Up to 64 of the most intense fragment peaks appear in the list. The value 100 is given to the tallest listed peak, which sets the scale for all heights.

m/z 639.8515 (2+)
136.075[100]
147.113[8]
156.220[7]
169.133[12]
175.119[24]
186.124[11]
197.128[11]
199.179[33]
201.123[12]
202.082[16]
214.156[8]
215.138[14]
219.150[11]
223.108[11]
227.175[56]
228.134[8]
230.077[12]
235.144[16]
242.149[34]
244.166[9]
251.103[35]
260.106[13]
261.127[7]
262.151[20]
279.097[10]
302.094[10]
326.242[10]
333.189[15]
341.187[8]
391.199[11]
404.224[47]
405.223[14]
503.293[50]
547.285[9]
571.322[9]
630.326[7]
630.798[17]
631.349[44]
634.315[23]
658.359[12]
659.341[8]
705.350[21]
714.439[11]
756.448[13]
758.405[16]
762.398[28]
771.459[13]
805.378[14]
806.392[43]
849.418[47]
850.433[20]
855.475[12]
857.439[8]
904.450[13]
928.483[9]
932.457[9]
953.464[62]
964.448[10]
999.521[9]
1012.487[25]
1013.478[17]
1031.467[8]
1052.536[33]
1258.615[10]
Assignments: y_1 +R 175.119, y_2 +S 262.151, y_3 +E 391.199, y_5 +GV 547.285, y_6 +S 634.315, y_7 +A 705.350, y_8 +T 806.392, y_9 +F 953.464, y_10 +V 1052.536, b_2 +LL 227.175, b_3 +V 326.242, a_2 199.179, p-NH3^2+ 631.349
Candidate sequences:
  LLVFTASGVESR - 99%
Calculated monoisotopic mass: 1277.6980 Da
Precursor error: -7.4 ppm
Backbone bonds with an ion: 9 of 11
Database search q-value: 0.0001
Neutral mass: 1277.688 Da
Likely co-fragmented peptide: LQYVEDGVYSMQVASAR (3+, m/z 639.31): b_2 242.149, y_3 333.189, y_4 404.224, y_5 503.293, y_8 849.418, y_9 1012.487

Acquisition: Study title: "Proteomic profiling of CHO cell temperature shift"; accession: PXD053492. Taxonomy: Cricetulus griseus. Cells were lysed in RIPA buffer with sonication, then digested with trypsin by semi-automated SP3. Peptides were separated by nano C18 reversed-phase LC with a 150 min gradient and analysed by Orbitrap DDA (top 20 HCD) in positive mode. Conditions of this sample: strain: CHO-K1 (monoclonal antibody producing); material: cells; medium: SFM-II; treatment: temperature shift to 31 °C. The proteins had been digested by trypsin. Recorded with HCD fragmentation (instrument: Orbitrap Eclipse).